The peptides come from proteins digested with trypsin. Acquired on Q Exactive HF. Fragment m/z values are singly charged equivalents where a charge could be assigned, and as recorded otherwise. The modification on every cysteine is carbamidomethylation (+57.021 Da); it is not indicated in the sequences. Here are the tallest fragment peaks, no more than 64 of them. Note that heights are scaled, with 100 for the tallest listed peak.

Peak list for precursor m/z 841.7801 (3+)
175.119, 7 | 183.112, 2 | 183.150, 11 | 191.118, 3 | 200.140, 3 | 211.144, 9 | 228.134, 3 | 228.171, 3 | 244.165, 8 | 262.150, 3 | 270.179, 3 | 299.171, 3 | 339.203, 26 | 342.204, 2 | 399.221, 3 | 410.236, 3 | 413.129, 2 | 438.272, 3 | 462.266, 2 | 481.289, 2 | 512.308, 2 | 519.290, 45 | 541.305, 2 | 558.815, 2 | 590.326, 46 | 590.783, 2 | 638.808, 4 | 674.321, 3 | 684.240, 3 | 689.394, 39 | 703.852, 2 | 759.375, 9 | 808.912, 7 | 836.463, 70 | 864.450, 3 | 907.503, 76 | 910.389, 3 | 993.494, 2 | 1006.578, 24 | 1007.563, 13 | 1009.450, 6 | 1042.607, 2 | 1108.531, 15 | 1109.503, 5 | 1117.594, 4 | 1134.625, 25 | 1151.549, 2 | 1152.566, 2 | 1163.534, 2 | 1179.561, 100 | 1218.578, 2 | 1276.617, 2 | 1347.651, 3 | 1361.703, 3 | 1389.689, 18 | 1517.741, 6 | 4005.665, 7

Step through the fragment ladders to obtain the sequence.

The precursor m/z of 841.7801 at charge 3+ translates to a neutral mass of 2522.318 Da.

In the y series, reading runs from the C-terminus and begins at water plus a proton (19.018):
y1 175.119: +156.101 = R
y2 262.150: +87.031 = S
y4 462.266: +200.116 = a gap, perhaps L/I + S, or T + V
y5 519.290: +57.024 = G
y6 590.326: +71.036 = A
y7 689.394: +99.068 = V
y8 836.463: +147.069 = F
y9 907.503: +71.040 = A
y10 1006.578: +99.075 = V
y11 1134.625: +128.047 = Q
How far from the last y ion to MH+? 1388.70 = a stretch of undetermined residues

Stepping through the b ions from the N-terminus, beginning from a proton (1.007):
b 270.179: +269.172 = a gap, perhaps L/I + R
b 399.221: +129.042 = E
b 512.308: +113.087 = L/I
b 864.450: +352.142 = a stretch of undetermined residues
b 993.494: +129.044 = E
b 1108.531: +115.037 = D
b 1179.561: +71.030 = A
b 1276.617: +97.056 = P
b 1389.689: +113.072 = L/I
b 1517.741: +128.052 = Q

The steps fix [269.172 Da]EL[352.142 Da]EDAPLQVAFVAG[200.116 Da]SR, where a mass stands for residues that they leave open. Leu and Ile weigh the same, so both are written L.

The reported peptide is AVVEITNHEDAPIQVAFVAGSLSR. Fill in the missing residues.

Gap 269.172 -> AVV (269.174)
Gap 352.142 -> TNH (352.150)
Gap 200.116 -> SL (200.116)
Total: 2522.313 Da calculated, 2522.318 Da from the precursor.

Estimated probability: 0.99
Interpreted peaks: b11 = 1179.561, y9 = 907.503, y8 = 836.463, y6 = 590.326, y5 = 519.290, y7 = 689.394, int PIQ = 339.203, y11 = 1134.625, y10 = 1006.578, b13 = 1389.689, b10 = 1108.531, int PI-28 = 183.150, b14^2+ = 759.375, int PI = 211.144, b15^2+ = 808.912, y1 = 175.119, b14 = 1517.741, b12^2+ = 638.808, y11-17 = 1117.594, b4 = 399.221, a13 = 1361.703, int PIQV = 438.272, int QV-28 = 200.140, b3 = 270.179, b8 = 864.450, y2 = 262.150, int APIQ = 410.236, int QV = 228.134, int QVA = 299.171, b9 = 993.494, y4 = 462.266, y11-18^2+ = 558.815, b12 = 1276.617, int VEI = 342.204, b5 = 512.308